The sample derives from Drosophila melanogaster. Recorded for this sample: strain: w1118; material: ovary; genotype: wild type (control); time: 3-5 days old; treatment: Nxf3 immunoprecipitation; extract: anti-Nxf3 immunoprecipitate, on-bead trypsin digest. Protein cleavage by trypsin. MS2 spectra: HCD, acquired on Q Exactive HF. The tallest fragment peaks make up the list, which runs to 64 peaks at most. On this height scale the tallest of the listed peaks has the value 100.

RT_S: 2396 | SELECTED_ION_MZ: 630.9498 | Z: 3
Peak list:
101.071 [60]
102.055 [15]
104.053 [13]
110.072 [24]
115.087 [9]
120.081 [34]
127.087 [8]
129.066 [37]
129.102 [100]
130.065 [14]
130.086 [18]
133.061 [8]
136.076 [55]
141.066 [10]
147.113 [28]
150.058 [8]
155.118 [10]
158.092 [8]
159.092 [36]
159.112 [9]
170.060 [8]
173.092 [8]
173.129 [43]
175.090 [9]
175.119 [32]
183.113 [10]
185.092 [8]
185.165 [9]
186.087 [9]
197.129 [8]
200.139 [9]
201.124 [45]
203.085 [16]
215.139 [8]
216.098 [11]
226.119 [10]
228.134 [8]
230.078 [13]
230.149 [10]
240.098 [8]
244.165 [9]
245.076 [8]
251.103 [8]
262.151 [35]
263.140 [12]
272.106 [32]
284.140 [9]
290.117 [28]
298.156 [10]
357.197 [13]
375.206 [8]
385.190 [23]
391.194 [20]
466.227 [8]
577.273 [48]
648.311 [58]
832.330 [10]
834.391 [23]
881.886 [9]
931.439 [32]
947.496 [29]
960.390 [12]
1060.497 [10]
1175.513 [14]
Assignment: GAGGDETKDEPWAWESR (99%)
Modified residues: none; Calculated mass: 1889.8180 Da; Share of listed intensity explained: 38%; Bond coverage: 10 of 16; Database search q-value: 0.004; Protein: Staphylococcal nuclease domain-containing protein 1 (Tudor-SN, Q9W0S7); Measured neutral mass: 1889.828 Da; Termini: one end was not made by the enzyme; Stretches of unproven order: G1-A2, G4-K8, D9-E10
Identified fragments: 101.07 a2 | 102.06 imm(E) | 129.07 b2 | 158.09 a3 | 159.09 imm(W) | 175.12 y1 | 186.09 b3 | 230.08 int GGD | 262.15 y2 | 391.19 y3 | 466.23 y7 2+ | 577.27 y4 | 648.31 y5 | 834.39 y6 | 881.89 y15 2+ | 931.44 y7 | 960.39 b10 | 1175.51 y9